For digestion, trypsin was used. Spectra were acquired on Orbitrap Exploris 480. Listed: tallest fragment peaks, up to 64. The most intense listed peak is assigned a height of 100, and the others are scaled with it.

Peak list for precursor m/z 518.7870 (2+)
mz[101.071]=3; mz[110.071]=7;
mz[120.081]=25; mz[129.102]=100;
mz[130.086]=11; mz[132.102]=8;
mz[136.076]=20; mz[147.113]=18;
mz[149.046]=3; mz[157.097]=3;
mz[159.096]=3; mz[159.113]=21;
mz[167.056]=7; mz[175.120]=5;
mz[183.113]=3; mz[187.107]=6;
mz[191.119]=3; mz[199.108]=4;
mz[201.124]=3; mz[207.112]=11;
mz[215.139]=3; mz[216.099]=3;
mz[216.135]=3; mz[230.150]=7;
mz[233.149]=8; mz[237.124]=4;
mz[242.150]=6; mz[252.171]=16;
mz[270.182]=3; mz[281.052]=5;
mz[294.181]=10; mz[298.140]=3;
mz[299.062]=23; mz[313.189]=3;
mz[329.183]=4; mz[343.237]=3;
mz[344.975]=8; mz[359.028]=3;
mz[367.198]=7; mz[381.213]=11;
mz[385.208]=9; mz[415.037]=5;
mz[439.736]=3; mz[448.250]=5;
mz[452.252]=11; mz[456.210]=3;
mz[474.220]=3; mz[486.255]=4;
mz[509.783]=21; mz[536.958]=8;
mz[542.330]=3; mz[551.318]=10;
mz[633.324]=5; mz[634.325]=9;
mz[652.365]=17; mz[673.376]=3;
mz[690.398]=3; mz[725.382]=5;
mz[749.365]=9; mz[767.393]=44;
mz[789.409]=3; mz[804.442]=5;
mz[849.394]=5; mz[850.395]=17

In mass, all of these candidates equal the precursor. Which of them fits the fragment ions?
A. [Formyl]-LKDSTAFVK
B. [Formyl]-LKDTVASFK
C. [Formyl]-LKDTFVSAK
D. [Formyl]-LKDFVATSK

[Formyl]-LKDTVASFK, choice B. b and y ions matched to peaks: 6 for A, 11 for B, 9 for C and 6 for D.

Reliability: 0.90
Ion assignments:
immonium F: 120.081
y1-18: 129.102
y1-17: 130.086
y1: 147.113
b2-18: 252.171
b2: 270.182
y2: 294.181
b3-18: 367.198
y3: 381.213
b3: 385.208
y8-17^2+: 439.736
y8^2+: 448.250
y4: 452.252
b4: 486.255
p-18^2+: 509.783
y5: 551.318
y6: 652.365
b7-18: 725.382
y7: 767.393